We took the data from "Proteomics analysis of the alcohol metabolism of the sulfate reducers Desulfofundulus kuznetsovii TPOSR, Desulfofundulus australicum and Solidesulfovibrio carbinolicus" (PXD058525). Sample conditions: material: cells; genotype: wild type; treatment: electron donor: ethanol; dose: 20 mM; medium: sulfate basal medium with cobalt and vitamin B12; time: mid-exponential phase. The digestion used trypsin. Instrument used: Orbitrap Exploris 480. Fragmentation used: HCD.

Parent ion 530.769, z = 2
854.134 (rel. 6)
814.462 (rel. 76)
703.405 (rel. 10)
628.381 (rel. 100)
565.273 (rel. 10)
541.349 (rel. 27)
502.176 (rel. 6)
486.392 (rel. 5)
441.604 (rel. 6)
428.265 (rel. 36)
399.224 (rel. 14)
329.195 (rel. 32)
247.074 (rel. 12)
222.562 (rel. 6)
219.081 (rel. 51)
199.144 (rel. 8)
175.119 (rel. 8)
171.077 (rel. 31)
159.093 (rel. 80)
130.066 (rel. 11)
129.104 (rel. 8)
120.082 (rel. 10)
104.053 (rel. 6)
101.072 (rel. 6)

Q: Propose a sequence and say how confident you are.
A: DMWSLVGPR
Posterior probability: 0.99

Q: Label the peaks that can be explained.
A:
| m/z | ion |
|---|---|
| 628.381 | y6+ |
| 159.093 | Imm-W |
| 814.462 | y7+ |
| 219.081 | a2+ |
| 428.265 | y4+ |
| 329.195 | y3+ |
| 541.349 | y5+ |
| 399.224 | y7-NH3++ |
| 247.074 | b2+ |
| 175.119 | y1+ |
| 104.053 | Imm-M |
| 502.176 | b4-H2O+ |

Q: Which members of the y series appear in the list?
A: y1, y3, y4, y5, y6 and y7.

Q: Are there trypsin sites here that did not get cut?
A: There are none.

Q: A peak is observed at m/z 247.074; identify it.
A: The m/z 247.074 peak is b2+, meaning the first 2 residues (DM), charge 1+.